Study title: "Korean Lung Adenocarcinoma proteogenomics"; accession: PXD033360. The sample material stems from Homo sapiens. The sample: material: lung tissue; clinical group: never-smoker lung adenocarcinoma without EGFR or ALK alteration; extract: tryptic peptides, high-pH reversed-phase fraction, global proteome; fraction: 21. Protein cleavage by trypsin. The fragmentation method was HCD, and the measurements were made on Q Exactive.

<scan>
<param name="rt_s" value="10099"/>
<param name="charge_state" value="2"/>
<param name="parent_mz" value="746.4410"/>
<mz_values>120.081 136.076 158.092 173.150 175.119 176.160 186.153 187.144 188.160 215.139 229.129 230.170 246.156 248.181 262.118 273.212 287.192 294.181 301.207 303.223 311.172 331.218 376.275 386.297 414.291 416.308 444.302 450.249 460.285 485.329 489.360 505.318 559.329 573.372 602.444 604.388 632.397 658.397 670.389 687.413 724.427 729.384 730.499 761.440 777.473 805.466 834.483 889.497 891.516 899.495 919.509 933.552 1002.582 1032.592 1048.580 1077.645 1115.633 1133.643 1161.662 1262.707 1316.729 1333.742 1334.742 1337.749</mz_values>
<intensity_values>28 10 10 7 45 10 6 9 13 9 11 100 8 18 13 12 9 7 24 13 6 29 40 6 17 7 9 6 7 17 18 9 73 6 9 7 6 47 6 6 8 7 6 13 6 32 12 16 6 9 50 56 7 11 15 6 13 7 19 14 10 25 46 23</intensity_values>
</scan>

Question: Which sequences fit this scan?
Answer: [+229.1629]-TLDVFNITIAR
How sure: near certain, 99%

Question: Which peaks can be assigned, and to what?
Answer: 120.08 F immonium, 158.09 y1-NH3, 175.12 y1, 187.14 int IT-CO, 215.14 int IT, 229.13 y2-NH3, 230.17 tag ion, 246.16 y2, 262.12 int FN, 287.19 y5++, 303.22 a1, 331.22 b1, 416.31 a2, 444.30 b2, 460.29 y4, 559.33 b3, 573.37 y5, 658.40 b4, 670.39 y6-NH3, 687.41 y6, 777.47 a5, 805.47 b5, 834.48 y7, 891.52 a6, 919.51 b6, 933.55 y8, 1032.59 b7, 1048.58 y9, 1115.63 b8-H2O, 1133.64 b8, 1161.66 y10

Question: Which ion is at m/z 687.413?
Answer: The peak at m/z 687.413 is assigned to y6, which represents the last 6 residues (NITIAR), charge 1+.

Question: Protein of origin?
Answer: Intermembrane lipid transfer protein VPS13A (VPS13A, Q96RL7), residues 392 to 402.

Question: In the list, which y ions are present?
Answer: y1, y2, y4, y5, y6, y7, y8, y9 and y10.

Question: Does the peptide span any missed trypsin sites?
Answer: Zero.